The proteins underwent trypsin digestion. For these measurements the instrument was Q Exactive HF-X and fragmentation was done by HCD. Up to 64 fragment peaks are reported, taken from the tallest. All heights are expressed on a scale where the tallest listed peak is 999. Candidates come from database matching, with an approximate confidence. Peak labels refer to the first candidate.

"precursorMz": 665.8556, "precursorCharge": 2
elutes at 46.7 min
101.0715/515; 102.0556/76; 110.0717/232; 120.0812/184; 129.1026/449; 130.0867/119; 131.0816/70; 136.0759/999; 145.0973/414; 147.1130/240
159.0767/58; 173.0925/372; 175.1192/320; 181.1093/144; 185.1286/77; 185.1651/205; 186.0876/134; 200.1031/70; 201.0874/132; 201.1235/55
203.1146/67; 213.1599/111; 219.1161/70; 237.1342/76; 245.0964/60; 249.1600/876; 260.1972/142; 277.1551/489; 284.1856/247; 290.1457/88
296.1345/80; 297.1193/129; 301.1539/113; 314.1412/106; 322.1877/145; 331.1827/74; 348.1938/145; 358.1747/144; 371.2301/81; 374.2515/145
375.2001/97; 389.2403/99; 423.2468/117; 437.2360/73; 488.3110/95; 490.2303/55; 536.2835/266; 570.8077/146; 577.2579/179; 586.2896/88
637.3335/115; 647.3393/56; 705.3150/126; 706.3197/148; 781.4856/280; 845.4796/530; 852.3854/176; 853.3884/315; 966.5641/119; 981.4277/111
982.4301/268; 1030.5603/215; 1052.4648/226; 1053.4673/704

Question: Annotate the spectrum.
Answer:
147.11  y1 +K
260.20  y2 +L
389.24  y3 +E
488.31  y4 +V
845.48  y7 +PM[+15.9949]L
423.25  y7++
1030.56  y9 +GQ
173.09  b2 +TA
301.15  b3 +Q
358.17  b4 +G
129.10  y1-H2O
130.09  y1-NH3
371.23  y3-H2O
781.49  y7-CH4SO
966.56  y9-CH4SO
570.81  y10-H2O++
145.10  a2
586.29  int PM[+15.9949]LVE
101.07  immonium Q
102.06  immonium E

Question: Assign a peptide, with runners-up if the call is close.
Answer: TAQGQPM[+15.9949]LVELK - 99%
Another precursor seems to contribute: YLAEFQSAEDR (2+), giving y1 175.12, b2 277.16, y2 290.15, b3 348.19, y4 490.23, y5 577.26, y6 705.32, y7 852.39, y8 981.43, y9 1052.46